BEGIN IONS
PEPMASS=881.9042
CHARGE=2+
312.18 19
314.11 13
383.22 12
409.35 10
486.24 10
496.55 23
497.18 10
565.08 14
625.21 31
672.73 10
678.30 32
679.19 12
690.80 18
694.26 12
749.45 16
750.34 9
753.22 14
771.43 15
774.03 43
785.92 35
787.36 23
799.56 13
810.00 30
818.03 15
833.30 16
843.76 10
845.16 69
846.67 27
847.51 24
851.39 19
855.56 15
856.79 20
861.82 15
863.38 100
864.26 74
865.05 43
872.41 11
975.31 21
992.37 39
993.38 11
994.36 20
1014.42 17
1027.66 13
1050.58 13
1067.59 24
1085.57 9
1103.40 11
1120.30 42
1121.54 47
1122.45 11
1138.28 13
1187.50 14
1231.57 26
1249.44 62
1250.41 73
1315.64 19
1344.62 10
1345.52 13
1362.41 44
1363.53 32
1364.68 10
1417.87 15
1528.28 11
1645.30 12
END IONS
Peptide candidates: {"ESLALEQENADDTEAK": "99%"}
Precursor error: +1.9 ppm | Bond coverage: 9 of 15 | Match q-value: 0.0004 | Precursor neutral mass: 1761.794 Da | Order not shown by the fragments: E1-S2, L3-A4, T13-K16
Fragment annotation: 863.38 = y8, 1249.44 = y11, 1362.41 = y12, 774.03 = y14^2+, 1120.30 = y10, 992.37 = y9, 1363.53 = y12 13C, 678.30 = y6, 625.21 = y11^2+ or b6-H2O, 1067.59 = b10-H2O, 975.31 = y9-NH3, 312.18 = b3-H2O, 1315.64 = b12, 1014.42 = b9, 749.45 = y7, 771.43 = b7, 753.22 = b7-H2O, 1345.52 = y12-NH3, 383.22 = b4-H2O, 679.19 = y6 13C, 1103.40 = y10-NH3, 993.38 = y9 13C, 486.24 = a5, 1344.62 = y12-H2O, 1085.57 = b10, 750.34 = y7 13C

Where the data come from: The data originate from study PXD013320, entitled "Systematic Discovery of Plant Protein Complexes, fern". The origin of the sample is Ceratopteris richardii. Native protein complexes of fern (Ceratopteris richardii) frond extract were separated by size exclusion chromatography to profile co-fractionating proteins. Runs are consecutive fractions of a single separation, with no treatment comparison. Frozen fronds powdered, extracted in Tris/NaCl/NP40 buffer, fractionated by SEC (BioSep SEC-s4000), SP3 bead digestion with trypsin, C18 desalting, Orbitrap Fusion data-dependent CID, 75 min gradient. Recorded for this sample: run type: fraction series; material: frond extract; extract: native extract, size exclusion chromatography. Digested with trypsin. Mass spectrometer used: Orbitrap Fusion. Low-resolution MS/MS; allow 0.5 m/z on fragment masses.